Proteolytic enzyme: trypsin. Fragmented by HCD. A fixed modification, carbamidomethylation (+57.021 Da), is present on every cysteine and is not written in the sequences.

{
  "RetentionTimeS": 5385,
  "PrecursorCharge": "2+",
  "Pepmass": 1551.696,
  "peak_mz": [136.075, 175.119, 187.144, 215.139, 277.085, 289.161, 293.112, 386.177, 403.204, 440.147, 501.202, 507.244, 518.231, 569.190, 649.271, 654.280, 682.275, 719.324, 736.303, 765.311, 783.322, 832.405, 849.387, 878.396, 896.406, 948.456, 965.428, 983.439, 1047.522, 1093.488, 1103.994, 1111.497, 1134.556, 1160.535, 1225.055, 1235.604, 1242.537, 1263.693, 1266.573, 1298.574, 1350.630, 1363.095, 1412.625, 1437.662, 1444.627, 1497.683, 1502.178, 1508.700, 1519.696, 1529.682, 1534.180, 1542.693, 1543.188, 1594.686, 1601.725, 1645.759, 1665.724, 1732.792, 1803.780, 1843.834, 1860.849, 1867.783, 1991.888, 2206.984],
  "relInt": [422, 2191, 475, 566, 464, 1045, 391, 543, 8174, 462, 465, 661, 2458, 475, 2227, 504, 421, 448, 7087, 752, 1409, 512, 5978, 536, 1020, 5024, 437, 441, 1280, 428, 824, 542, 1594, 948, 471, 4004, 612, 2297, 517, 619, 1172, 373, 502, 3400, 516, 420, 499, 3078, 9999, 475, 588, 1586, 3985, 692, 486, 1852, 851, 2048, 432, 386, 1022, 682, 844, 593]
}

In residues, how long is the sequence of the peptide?
A total of 27 residues.

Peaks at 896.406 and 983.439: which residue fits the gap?
The spacing of 87.033 matches serine (S), whose residue mass is 87.032.

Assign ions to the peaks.
y1 (175.119), y2 (289.161), y3 (403.204), y4 (518.231), y5 (649.271), y6 (736.303), y7 (849.387), y8 (948.456), y9 (1047.522), y10 (1134.556), y11 (1235.604), y12 (1350.630), y13 (1437.662), y14 (1508.700), y15 (1645.759), y16 (1732.792), y17 (1860.849), y18 (1991.888), y20 (2206.984), y20++ (1103.994), y21++ (1160.535), y22++ (1225.055), y23++ (1298.574), y24++ (1363.095), y25++ (1444.627), b2 (215.139), b4 (507.244), b5 (654.280), b6 (783.322), b7 (896.406), b8 (983.439), b9 (1111.497), b10 (1242.537), b13 (1594.686), b14 (1665.724), b16 (1867.783), y3-NH3 (386.177), y4-NH3 (501.202), y17-NH3 (1843.834), y23-CH4SO++ (1266.573), y25-CH4SO++ (1412.625), b6-CH4SO (719.324), b6-H2O (765.311), b7-CH4SO (832.405), b7-H2O (878.396), b8-H2O (965.428), b9-H2O (1093.488), b14-CH4SO (1601.725), b16-CH4SO (1803.780), a2 (187.144), parent-CH4SO++ (1519.696), parent-H2O++ (1542.693), parent-NH3++ (1543.188), int(EM[Oxidation]) (277.085), int(YE) (293.112), int(YEM[Oxidation]) (440.147), int(YEM[Oxidation]E) (569.190), imm. Y (136.075)

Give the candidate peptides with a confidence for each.
TLYEM[Oxidation]ELSQMQSHASDTSVVLSMDNNR
Confidence in the match: 0.99

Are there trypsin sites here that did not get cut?
No missed sites.

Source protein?
Keratin, type II cytoskeletal 2 oral (KRT76, Q01546), residues 320 to 346.